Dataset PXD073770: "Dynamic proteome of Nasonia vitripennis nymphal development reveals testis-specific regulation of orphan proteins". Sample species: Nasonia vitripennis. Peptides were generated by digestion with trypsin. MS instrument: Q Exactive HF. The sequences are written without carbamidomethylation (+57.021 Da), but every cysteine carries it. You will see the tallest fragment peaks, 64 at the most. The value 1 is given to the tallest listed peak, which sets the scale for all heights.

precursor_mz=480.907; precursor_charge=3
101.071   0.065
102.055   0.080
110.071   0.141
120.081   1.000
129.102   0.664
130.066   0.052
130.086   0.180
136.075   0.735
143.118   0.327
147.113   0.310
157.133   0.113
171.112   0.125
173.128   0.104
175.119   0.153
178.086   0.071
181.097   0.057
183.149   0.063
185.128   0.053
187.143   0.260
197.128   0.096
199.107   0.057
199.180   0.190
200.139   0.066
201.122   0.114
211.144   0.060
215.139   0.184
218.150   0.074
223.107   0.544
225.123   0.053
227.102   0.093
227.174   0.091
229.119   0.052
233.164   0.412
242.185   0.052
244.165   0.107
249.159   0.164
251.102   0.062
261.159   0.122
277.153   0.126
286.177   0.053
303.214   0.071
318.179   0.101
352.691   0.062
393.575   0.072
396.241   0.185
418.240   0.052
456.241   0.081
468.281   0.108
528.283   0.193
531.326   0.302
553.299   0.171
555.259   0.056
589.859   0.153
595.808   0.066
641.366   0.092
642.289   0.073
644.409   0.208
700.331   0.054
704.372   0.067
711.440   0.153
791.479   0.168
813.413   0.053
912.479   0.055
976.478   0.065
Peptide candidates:
#1 SYTLYLKDYM[Oxidation]K, 99%
PTMs: oxidation on M10 | Calculated mass: 1439.7007 Da | Matched intensity: 28% | Bonds covered: 5 of 10 | Protein match: Translationally-controlled tumor protein homolog (100118434, A0A7M7H9E7) | Location: 85-95 | Taxon: Nasonia vitripennis
Annotation:
129.102  y1-18
130.086  y1-17
136.075  immonium Y
147.113  y1
223.107  a2
251.102  b2
595.808  y9(2+)
700.331  y5
813.413  y6
912.479  y7-64
976.478  y7